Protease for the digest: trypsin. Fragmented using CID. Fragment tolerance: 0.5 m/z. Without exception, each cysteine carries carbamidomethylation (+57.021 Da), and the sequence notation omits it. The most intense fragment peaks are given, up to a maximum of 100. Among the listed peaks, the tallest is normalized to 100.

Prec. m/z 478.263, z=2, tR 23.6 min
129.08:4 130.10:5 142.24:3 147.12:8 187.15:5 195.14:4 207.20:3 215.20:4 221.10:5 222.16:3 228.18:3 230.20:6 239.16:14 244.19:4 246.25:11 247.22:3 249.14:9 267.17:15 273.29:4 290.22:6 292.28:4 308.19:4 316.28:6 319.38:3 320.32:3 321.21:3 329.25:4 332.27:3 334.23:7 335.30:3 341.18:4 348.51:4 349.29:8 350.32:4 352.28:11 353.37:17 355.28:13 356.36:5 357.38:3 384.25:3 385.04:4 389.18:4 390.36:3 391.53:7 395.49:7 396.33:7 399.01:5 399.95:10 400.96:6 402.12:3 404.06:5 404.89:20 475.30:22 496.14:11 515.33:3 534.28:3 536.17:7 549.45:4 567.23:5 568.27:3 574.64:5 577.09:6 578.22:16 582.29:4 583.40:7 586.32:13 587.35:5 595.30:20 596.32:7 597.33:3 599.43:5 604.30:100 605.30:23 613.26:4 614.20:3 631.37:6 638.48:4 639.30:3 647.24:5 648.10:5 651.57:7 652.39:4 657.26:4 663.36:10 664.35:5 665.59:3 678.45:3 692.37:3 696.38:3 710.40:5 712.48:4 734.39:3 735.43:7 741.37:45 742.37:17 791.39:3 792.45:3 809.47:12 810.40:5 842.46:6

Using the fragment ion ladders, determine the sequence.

Precursor m/z 478.263, charge 2+, neutral mass 954.511 Da.

y series (read from the C-terminus; start 19.018, water plus a proton):
y1 147.12: +128.10 = K/Q
y2 246.25: +99.13 = V
y4 475.30: +229.05 = a gap that may be D + N, or K/Q + T (this step gives no order)
y5 604.30: +129.00 = E
y6 741.37: +137.07 = H
y7 842.46: +101.09 = T
MH+ exceeds the last y ion by 113.06, corresponding to L/I

Stepping through the b ions from the N-terminus, beginning from a proton (1.007):
b2 215.20: +214.19 = a gap that may be D + V, or L/I + T (this step gives no order)
b3 352.28: +137.08 = H
b5 582.29: +230.01 = a gap that may be D + D, or E + T, or M + V (this step gives no order)
b6 710.40: +128.11 = K/Q
b7 809.47: +99.07 = V
Mass difference, last b ion to MH+ minus H2O: 128.04 = K/Q

Given the precursor mass, the b ion at 582.29 and the y ion at 475.30 break bonds that are 101.06 apart: T

With a calculated mass of 954.513 Da, LTHETQVK is the matched peptide. Caveat: nothing in these steps tells L from I or K from Q.

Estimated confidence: very strong
Assignments:
147.12	y1
246.25	y2
475.30	y4
604.30	y5
741.37	y6
842.46	y7
215.20	b2
352.28	b3
582.29	b5
710.40	b6
809.47	b7
129.08	y1-H2O
130.10	y1-NH3
228.18	y2-H2O
586.32	y5-H2O
334.23	b3-H2O
692.37	b6-H2O
791.39	b7-H2O
187.15	a2
605.30	y5 isotope
742.37	y6 isotope
810.40	b7 isotope